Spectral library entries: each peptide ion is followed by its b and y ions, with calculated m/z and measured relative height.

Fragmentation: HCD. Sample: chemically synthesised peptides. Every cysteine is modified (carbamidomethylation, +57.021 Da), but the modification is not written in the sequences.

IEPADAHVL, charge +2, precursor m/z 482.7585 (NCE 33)
[132.10 4] = y1
[231.17 11] = y2
[243.13 61] = b2
[361.70 100] = y7 2+
[368.23 30] = y3
[439.27 19] = y4
[554.29 24] = y5
[625.33 35] = y6
[722.38 84] = y7
[833.42 4] = b8
[851.43 2] = y8

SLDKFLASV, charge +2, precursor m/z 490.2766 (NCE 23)
[118.09 38] = y1
[201.12 39] = b2
[205.12 73] = y2
[276.16 9] = y3
[316.15 5] = b3
[388.22 6] = b7 2+
[431.74 8] = b8 2+
[444.25 3] = b4
[536.31 3] = y5
[591.31 7] = b5
[664.40 6] = y6
[704.40 24] = b6
[775.43 72] = b7
[779.43 100] = y7
[862.47 45] = b8

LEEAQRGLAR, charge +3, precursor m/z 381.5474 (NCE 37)
[175.12 100] = y1
[243.13 16] = b2
[246.16 21] = y2
[286.68 8] = y5 2+
[350.71 11] = y6 2+
[359.24 8] = y3
[386.23 74] = y7 2+
[416.26 88] = y4
[449.24 3] = b8 2+
[450.75 94] = y8 2+
[515.28 95] = y9 2+
[784.39 6] = b7

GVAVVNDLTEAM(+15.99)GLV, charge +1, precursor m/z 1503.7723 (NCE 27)
[228.13 21] = b3
[327.20 37] = b4
[426.27 29] = b5
[506.26 21] = y5
[635.31 21] = y6
[655.34 40] = b7
[736.35 35] = y7
[768.43 59] = b8
[869.47 53] = b9
[1069.55 100] = b11
[1216.59 48] = b12
[1273.61 34] = b13
[1386.69 33] = b14

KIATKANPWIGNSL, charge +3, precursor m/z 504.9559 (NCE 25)
[132.10 56] = y1
[219.13 55] = y2
[242.19 5] = b2
[313.22 5] = b3
[333.18 3] = y3
[364.23 5] = b7 2+
[390.20 1] = y4
[412.75 1] = b8 2+
[414.27 4] = b4
[503.28 3] = y5
[505.79 31] = b9 2+
[562.33 65] = b10 2+
[590.85 39] = b11 2+
[647.87 100] = b12 2+
[691.38 87] = b13 2+
[727.45 5] = b7
[1010.58 3] = b9

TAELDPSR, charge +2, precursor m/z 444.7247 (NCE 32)
[173.09 46] = b2
[175.12 14] = y1
[237.62 2] = y4 2+
[262.15 3] = y2
[302.13 13] = b3
[359.20 100] = y3
[474.23 19] = y4
[587.31 28] = y5
[716.36 51] = y6
[787.39 9] = y7

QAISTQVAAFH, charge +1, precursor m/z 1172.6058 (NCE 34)
[156.08 100] = y1
[200.10 29] = b2
[303.15 56] = y2
[313.19 46] = b3
[374.18 37] = y3
[400.22 15] = b4
[445.22 51] = y4
[501.27 11] = b5
[544.29 21] = y5
[629.33 14] = b6
[672.35 5] = y6
[728.39 7] = b7
[773.39 5] = y7
[799.43 6] = b8
[860.43 7] = y8
[870.47 4] = b9
[973.51 4] = y9
[1017.54 3] = b10